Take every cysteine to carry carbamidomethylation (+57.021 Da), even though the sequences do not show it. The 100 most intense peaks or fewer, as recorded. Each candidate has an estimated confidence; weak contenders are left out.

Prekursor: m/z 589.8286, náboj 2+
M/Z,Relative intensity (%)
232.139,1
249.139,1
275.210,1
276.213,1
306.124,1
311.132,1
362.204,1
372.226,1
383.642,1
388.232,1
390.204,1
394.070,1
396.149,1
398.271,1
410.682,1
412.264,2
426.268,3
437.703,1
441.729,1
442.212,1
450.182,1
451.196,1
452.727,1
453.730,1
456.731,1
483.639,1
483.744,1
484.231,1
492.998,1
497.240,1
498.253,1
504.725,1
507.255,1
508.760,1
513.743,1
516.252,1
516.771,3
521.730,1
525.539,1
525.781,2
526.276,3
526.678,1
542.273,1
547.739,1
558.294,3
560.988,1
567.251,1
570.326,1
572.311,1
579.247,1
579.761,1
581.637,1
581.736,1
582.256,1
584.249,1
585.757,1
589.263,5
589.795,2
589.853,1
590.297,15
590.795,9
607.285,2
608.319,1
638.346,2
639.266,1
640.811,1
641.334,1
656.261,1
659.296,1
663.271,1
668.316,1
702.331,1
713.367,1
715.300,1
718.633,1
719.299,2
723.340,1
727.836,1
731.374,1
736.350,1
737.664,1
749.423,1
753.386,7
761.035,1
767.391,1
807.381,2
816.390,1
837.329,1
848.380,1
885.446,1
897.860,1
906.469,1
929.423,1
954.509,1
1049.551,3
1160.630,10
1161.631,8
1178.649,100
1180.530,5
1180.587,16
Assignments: y_2 275.210; a_4 398.271; y_3 412.264; b_4 426.268; b_8++ 452.727; b_9++ 516.771; y_9++ 525.781; b_6 638.346; y_6-NH3 736.350; y_6 753.386; b_7 767.391; precursor 1178.649
Peptide call: KPSIPDEHKK (0.90)
Molecular formula: C52H87N15O16 | Calculated mass: 1177.6455 Da | Explained intensity: 46% | Bond coverage: 6 of 9 | Precursor neutral mass: 1177.643 Da | Order taken from the database: P2-I4, P5-D6

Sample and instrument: The sample analysed here came from Akkermansia muciniphila ATCC BAA-835. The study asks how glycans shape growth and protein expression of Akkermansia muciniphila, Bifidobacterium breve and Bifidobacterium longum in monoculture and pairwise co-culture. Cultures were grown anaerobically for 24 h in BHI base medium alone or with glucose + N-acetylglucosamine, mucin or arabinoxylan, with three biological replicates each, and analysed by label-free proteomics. The sample: strain: ATCC BAA-835; treatment: monoculture; medium: BHI base medium; material: cell pellet; time: 24 h. Proteins were digested with trypsin. Acquired on timsTOF Pro.